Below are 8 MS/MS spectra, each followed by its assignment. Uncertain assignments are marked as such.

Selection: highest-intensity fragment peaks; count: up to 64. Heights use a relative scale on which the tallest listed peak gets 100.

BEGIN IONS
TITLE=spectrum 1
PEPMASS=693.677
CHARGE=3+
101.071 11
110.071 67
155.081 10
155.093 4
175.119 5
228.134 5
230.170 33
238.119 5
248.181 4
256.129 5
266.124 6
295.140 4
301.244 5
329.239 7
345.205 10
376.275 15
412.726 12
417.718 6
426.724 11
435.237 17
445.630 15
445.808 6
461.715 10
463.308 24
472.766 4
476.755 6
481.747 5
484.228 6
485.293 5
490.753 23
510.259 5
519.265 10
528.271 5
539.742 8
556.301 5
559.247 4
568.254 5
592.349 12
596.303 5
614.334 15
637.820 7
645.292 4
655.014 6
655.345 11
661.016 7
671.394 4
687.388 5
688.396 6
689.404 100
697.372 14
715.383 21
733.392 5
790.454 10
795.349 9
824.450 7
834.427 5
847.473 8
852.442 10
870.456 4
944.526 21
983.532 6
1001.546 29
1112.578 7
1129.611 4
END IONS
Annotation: y1+ at 376.28, y2+ at 463.31, y3+ at 592.35, y4+ at 689.40, y4++ at 345.21, y5+ at 790.45, y6+ at 847.47, y7+ at 944.53, y7++ at 472.77, y8+ at 1001.55, y9+ at 1129.61, b1+ at 329.24, b7++ at 539.74, b8++ at 568.25, b10++ at 645.29, y4-H2O+ at 671.39, y8-H2O+ at 983.53, y9-NH3+ at 1112.58, y9-H2O++ at 556.30, b3-H3PO4+ at 485.29, b4-H3PO4+ at 614.33, b5-H3PO4+ at 715.38, b5-H2O+ at 795.35, b6-H3PO4+ at 852.44, b6-H3PO4++ at 426.72, b7-H3PO4++ at 490.75, b8-H3PO4++ at 519.27, b8-H2O++ at 559.25, b10-H3PO4++ at 596.30, a1+ at 301.24, prec-H3PO4+++ at 661.02, internal-GP at 155.08, internal-PGT-H2O at 238.12, internal-PGT at 256.13, internal-HQ at 266.12, Q immonium at 101.07, H immonium at 110.07, tag ion at 230.17
Sequences that fit:
  [TMT6plex]-VSS[Phospho]ETHQGPGTPESK[TMT6plex]: 0.60
  [TMT6plex]-VS[Phospho]SETHQGPGTPESK[TMT6plex]: 0.40
The site of the modification is ambiguous.
Protein's organism: Rattus norvegicus

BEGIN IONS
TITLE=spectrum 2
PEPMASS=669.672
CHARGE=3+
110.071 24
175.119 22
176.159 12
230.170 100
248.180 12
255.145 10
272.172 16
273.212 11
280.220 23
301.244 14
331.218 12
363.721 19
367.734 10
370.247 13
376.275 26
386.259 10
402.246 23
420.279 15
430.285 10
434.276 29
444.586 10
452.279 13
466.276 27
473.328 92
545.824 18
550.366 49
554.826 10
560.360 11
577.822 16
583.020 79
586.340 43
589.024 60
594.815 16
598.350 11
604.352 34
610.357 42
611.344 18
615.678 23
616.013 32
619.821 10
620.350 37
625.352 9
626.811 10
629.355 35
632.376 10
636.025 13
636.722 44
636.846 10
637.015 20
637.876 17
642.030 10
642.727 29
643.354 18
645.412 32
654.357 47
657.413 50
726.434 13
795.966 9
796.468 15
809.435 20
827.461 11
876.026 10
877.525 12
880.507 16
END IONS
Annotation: y1+ at 376.28, y2+ at 473.33, y3+ at 560.36, y4+ at 657.41, b2++ at 367.73, y3-NH3++ at 272.17, y5-H3PO4+ at 726.43, y5-H3PO4++ at 363.72, y7-H3PO4+ at 880.51, b3-H3PO4++ at 402.25, b4-H3PO4++ at 466.28, b7-H3PO4++ at 626.81, prec-H3PO4+++ at 637.02, tag ion at 230.17
Sequences that fit:
  [TMT6plex]-K[TMT6plex]M[Oxidation]S[Phospho]QPGS[Phospho]PSPK[TMT6plex]: 0.95
Modifications: a TMT 6/10/11-plex tag on the N-terminus, a TMT 6/10/11-plex tag on K1, oxidation on M2, phosphorylation on S3, phosphorylation on S7 and a TMT 6/10/11-plex tag on K11
Protein's organism: Rattus norvegicus

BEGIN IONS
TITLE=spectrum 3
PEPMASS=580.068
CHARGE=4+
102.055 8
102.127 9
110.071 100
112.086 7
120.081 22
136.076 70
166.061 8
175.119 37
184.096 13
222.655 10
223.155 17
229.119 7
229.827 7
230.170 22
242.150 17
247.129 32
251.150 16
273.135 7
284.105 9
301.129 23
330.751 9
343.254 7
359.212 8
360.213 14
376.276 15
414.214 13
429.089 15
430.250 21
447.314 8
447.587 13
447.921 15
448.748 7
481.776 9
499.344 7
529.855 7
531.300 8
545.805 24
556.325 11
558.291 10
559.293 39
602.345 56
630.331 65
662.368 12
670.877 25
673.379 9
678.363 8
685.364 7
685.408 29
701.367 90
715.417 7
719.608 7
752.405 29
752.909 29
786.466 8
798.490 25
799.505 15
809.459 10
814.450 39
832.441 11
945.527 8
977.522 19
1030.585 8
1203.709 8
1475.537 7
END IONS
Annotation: y1+ at 175.12, y3++ at 222.66, y7++ at 481.78, y8++ at 545.81, y9++ at 602.35, y10++ at 670.88, y10+++ at 447.59, y11++ at 752.41, b1+ at 359.21, b2+ at 430.25, b3+ at 559.29, b4+ at 630.33, b5+ at 701.37, b6+ at 814.45, b7+ at 977.52, b10++ at 678.36, y4-NH3+ at 556.33, y5-NH3+ at 685.36, y6-NH3+ at 832.44, y10-NH3++ at 662.37, a3+ at 531.30, internal-HL-CO at 223.16, internal-LQ at 242.15, internal-HL at 251.15, internal-YH-CO at 273.14, internal-YH at 301.13, internal-IYH at 414.21, E immonium at 102.06, H immonium at 110.07, R-NH3 immonium at 112.09, F immonium at 120.08, Y immonium at 136.08, tag ion at 230.17, y10+++ iso1 at 447.92, y11++ iso1 at 752.91
Sequences that fit:
  [TMT6plex]-EAEAAIYHLQLFEELRR: 0.99
Modifications: a TMT 6/10/11-plex tag on the N-terminus

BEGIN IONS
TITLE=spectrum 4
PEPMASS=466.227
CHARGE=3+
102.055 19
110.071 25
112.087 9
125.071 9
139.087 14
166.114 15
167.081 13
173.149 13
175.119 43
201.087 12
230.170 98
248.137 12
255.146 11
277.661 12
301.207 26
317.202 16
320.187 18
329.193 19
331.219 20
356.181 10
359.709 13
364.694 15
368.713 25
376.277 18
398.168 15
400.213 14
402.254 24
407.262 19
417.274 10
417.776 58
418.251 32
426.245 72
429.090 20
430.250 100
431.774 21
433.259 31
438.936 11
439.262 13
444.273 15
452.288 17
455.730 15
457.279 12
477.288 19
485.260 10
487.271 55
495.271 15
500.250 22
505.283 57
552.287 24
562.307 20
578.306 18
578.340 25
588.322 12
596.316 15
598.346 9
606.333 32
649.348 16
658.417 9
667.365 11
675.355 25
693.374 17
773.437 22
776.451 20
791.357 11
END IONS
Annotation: y1+ at 175.12, y3+ at 329.19, y4+ at 426.25, b1+ at 317.20, b2+ at 418.25, b3+ at 505.28, b4+ at 606.33, y2-NH3+ at 255.15, y5-H3PO4+ at 495.27, y5-H3PO4++ at 248.14, y6-H3PO4+ at 596.32, y7-H3PO4+ at 693.37, b3-H2O+ at 487.27, b4-H2O+ at 588.32, a3+ at 477.29, a4+ at 578.34, R-NH3 immonium at 112.09, tag ion at 230.17
Sequences that fit:
  [TMT6plex]-STSTPTS[Phospho]PGPR: 0.98
Modifications: a TMT 6/10/11-plex tag on the N-terminus and phosphorylation on S7

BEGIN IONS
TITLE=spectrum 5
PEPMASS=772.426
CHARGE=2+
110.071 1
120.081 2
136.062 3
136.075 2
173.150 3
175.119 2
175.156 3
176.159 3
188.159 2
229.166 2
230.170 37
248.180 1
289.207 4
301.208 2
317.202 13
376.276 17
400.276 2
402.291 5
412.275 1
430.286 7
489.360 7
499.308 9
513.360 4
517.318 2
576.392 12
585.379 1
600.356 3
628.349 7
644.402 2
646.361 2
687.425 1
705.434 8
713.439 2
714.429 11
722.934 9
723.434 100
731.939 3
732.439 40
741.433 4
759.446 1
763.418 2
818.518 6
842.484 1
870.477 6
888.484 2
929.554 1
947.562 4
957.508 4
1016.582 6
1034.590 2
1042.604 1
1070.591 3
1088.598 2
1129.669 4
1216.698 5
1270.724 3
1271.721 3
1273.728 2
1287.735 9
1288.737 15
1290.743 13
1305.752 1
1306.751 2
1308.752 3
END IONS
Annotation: y1+ at 376.28, y2+ at 489.36, y3+ at 576.39, y4+ at 705.43, y5+ at 818.52, y6+ at 947.56, b1+ at 317.20, b2+ at 430.29, y4-H2O+ at 687.43, y6-H2O+ at 929.55, y7-H3PO4+ at 1016.58, y8-H3PO4+ at 1129.67, b2-H2O+ at 412.28, b3-H3PO4+ at 499.31, b4-H3PO4+ at 628.35, b5-H3PO4+ at 741.43, b6-H3PO4+ at 870.48, b7-H3PO4+ at 957.51, b8-H3PO4+ at 1070.59, a1+ at 289.21, a2+ at 402.29, prec-H3PO4++ at 723.43, prec-H2O++ at 763.42, tag ion at 230.17
Sequences that fit:
  [TMT6plex]-SLS[Phospho]ELESLK[TMT6plex]: 0.99
Modifications: a TMT 6/10/11-plex tag on the N-terminus, phosphorylation on S3 and a TMT 6/10/11-plex tag on K9
Protein's organism: Rattus norvegicus

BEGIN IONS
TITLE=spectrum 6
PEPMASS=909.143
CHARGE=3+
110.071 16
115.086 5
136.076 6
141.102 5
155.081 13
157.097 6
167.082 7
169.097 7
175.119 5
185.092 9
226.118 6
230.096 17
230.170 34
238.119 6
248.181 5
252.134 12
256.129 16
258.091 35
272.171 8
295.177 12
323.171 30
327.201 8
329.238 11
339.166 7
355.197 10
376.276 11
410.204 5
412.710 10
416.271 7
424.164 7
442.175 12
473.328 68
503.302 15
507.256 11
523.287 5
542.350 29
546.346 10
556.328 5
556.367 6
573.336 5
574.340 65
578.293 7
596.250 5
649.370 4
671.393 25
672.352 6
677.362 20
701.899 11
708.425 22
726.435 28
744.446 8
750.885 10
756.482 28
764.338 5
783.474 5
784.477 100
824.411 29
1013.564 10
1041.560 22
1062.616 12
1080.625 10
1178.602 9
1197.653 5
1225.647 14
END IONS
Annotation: y1+ at 376.28, y2+ at 473.33, y5+ at 824.41, y5++ at 412.71, y9+ at 1178.60, y13++ at 750.89, b1+ at 329.24, b2+ at 416.27, b3+ at 503.30, b4+ at 574.34, b5+ at 671.39, b6+ at 784.48, b8+ at 1041.56, b10+ at 1225.65, y3-H3PO4+ at 542.35, y5-H3PO4+ at 726.44, y9-H3PO4+ at 1080.63, y13-H3PO4++ at 701.90, b4-H2O+ at 556.33, a4+ at 546.35, a6+ at 756.48, a8+ at 1013.56, a10+ at 1197.65, internal-AP-CO at 141.10, internal-PG at 155.08, internal-PS-CO at 157.10, internal-PS-H2O at 167.08, internal-AP at 169.10, internal-PS at 185.09, internal-GPA at 226.12, internal-PC[Carbamidomethyl]-CO at 230.10, internal-SAP-H2O at 238.12, internal-PGP at 252.13, internal-SAP at 256.13, internal-PC[Carbamidomethyl] at 258.09, internal-PGPA at 323.17, internal-PSPG at 339.17, internal-PSAV at 355.20, internal-PC[Carbamidomethyl]PS at 442.18, internal-PSPGPA at 507.26, internal-PAPSAV at 523.29, internal-PC[Carbamidomethyl]PSPG at 596.25, tag ion at 230.17
Sequences that fit:
  [TMT6plex]-VSSAPIPC[Carbamidomethyl]PSPGPAPSAVPSS[Phospho]PK[TMT6plex]: 0.98
Modifications: a TMT 6/10/11-plex tag on the N-terminus, carbamidomethylation on C8, phosphorylation on S21 and a TMT 6/10/11-plex tag on K23
Protein's organism: Rattus norvegicus

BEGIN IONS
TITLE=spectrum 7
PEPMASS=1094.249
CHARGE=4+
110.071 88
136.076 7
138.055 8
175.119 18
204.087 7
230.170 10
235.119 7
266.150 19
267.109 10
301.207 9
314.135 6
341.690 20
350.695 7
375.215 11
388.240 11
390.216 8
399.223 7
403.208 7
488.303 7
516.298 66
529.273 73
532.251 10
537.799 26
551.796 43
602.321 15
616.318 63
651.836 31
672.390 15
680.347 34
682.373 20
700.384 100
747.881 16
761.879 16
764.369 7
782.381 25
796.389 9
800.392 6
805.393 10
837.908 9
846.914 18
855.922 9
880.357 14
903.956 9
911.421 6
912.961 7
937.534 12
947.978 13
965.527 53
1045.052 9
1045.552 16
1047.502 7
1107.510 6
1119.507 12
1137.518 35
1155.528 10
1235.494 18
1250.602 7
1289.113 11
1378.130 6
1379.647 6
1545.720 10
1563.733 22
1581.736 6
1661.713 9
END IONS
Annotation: y1+ at 175.12, y4+ at 529.27, y7+ at 880.36, y10+ at 1235.49, y14+ at 1661.71, b1+ at 301.21, b2+ at 388.24, b3+ at 516.30, b5+ at 700.38, b8+ at 965.53, b9++ at 551.80, b10++ at 616.32, b11++ at 651.84, b12++ at 680.35, b13++ at 761.88, b14++ at 805.39, b15++ at 855.92, b17++ at 947.98, y7-H3PO4+ at 782.38, y8-H3PO4+ at 911.42, y10-H3PO4+ at 1137.52, y11-H3PO4+ at 1250.60, y12-H3PO4+ at 1379.65, y14-H3PO4+ at 1563.73, b5-H2O+ at 682.37, b14-H2O++ at 796.39, b15-H2O++ at 846.91, a3+ at 488.30, a5+ at 672.39, a8+ at 937.53, internal-HP at 235.12, internal-PPA at 266.15, internal-HE at 267.11, internal-PSE at 314.14, internal-PPAH at 403.21, internal-PPAHE at 532.25, H immonium at 110.07, Y immonium at 136.08, tag ion at 230.17
Sequences that fit:
  [TMT6plex]-ASQPSPPAHEAGYSTLAQSYTSDHPSELPEEPSS[Phospho]PQER: 0.80
  [TMT6plex]-ASQPSPPAHEAGYSTLAQSYTSDHPSELPEEPS[Phospho]SPQER: 0.15
The site of the modification is ambiguous.
Protein's organism: Rattus norvegicus

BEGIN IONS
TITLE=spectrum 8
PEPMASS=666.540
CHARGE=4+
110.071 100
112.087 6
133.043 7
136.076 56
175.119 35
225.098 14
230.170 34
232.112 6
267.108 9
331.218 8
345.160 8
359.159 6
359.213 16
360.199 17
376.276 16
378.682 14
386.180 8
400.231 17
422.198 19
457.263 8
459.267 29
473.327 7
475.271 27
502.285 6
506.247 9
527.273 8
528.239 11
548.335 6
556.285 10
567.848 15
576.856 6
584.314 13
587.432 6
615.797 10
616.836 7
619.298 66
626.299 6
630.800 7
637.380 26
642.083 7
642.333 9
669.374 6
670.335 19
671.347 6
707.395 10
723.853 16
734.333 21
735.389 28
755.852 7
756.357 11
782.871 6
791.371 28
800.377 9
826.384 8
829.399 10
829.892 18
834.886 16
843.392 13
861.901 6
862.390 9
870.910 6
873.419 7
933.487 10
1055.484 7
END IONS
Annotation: y1+ at 175.12, y3+ at 360.20, y4+ at 459.27, y5+ at 619.30, y6+ at 756.36, y6++ at 378.68, y7+ at 843.39, y7++ at 422.20, y9++ at 528.24, y14++ at 800.38, b1+ at 359.21, b2+ at 506.25, b4+ at 734.33, y14-H2O++ at 791.37, y15-H3PO4++ at 834.89, b4-CH4SO+ at 670.34, b11-H3PO4++ at 755.85, a1+ at 331.22, internal-SH at 225.10, internal-PGRFSP at 642.33, H immonium at 110.07, R-NH3 immonium at 112.09, C(cam) immonium at 133.04, Y immonium at 136.08, tag ion at 230.17
Sequences that fit:
  [TMT6plex]-EM[Oxidation]NNYS[Phospho]PGRFSPDSHC[Carbamidomethyl]VANR: 0.60
  [TMT6plex]-EM[Oxidation]NNYSPGRFS[Phospho]PDSHC[Carbamidomethyl]VANR: 0.40
The site of the modification is ambiguous.
Protein's organism: Rattus norvegicus

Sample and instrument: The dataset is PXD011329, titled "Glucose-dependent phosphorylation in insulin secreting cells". The sample was taken from Rattus norvegicus. The protease here was trypsin. MS/MS acquired on LTQ Orbitrap Elite.